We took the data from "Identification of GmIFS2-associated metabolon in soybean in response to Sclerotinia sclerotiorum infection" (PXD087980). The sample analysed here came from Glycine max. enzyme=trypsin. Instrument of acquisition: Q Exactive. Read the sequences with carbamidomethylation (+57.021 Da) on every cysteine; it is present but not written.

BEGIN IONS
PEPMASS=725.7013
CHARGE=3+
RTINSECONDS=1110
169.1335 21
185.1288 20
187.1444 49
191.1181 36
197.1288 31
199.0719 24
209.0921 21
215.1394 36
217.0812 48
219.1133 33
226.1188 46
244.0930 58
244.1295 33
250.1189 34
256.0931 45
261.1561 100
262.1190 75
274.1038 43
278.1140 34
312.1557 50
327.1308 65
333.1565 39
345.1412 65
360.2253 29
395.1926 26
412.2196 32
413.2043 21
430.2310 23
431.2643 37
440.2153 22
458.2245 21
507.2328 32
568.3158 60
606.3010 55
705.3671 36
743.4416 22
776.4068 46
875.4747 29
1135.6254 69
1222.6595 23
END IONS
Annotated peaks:
- y2 +NK, 261.1561
- y3 +V, 360.2253
- y4 +A, 431.2643
- y7 +NVV, 743.4416
- y11, 1135.6254
- y11^2+, 568.3158
- y12 +S, 1222.6595
- b3 +AGD, 244.0930
- b4 +T, 345.1412
- b5 +L, 458.2245
- y2-NH3, 244.1295
- b4-H2O, 327.1308
- b5-H2O, 440.2153
- a5, 430.2310
- internal GDT-H2O, 256.0931
- internal GDT, 274.1038
- internal AFN, 333.1565
- internal PGTHN, 507.2328
- internal PGTHNV, 606.3010
Suggested sequence: AGDTLAFNYSPGTHNVVAVNK - 90%
Modifications: none; Molecular formula: C96H147N27O31; Precursor mass error: +3.0 ppm; Bonds covered: 9 of 20; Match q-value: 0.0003; Source protein: Basic blue protein (LOC100499869, C6SXK8); Residues: 51-71; Neutral mass: 2174.082 Da; Order not shown by the fragments: A1-D3, A6-Y9, P11-H14, N15-V17, N20-K21